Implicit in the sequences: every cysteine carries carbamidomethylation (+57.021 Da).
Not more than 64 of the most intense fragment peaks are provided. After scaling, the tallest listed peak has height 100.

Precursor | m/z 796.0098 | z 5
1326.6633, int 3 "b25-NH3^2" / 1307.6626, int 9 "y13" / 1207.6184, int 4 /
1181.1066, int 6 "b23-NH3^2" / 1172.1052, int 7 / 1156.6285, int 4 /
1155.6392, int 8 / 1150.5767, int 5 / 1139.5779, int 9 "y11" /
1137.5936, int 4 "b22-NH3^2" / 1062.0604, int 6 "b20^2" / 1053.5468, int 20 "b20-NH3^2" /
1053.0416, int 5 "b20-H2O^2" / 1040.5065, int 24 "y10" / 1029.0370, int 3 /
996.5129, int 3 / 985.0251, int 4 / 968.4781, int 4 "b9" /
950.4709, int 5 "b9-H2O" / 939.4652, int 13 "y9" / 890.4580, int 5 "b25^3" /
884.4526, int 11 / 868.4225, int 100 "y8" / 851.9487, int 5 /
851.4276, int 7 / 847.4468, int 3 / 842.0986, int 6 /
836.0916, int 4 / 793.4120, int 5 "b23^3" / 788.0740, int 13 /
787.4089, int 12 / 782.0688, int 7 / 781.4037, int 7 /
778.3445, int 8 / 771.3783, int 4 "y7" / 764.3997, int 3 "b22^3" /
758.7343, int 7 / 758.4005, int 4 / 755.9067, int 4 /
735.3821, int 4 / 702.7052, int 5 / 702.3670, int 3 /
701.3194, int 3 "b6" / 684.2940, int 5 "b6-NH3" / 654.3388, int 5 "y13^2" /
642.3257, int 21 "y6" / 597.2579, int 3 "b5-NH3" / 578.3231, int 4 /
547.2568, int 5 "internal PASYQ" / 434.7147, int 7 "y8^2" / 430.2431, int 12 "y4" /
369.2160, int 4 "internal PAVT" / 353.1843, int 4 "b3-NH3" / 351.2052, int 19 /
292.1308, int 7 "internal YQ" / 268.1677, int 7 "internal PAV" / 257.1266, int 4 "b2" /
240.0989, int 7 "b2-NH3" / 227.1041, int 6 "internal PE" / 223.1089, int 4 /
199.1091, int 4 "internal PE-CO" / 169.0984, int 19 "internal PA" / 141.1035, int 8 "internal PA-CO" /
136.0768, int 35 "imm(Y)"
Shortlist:
1. QQLDESPAVPLSHRPPALADPASYQPAVTAPEPDASPR (confidence 90%)
Modified residues: none | Molecular formula: C174H271N49O58 | Intensity explained: 69% | Measured neutral mass: 3975.013 Da | Order not shown by the fragments: L3-S6, P7-V9, P10-D20, P21-A22, Y24-Q25, P26-A27, P33-D34, A35-R38

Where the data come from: Sample origin: Homo sapiens. The data were collected using HCD fragmentation.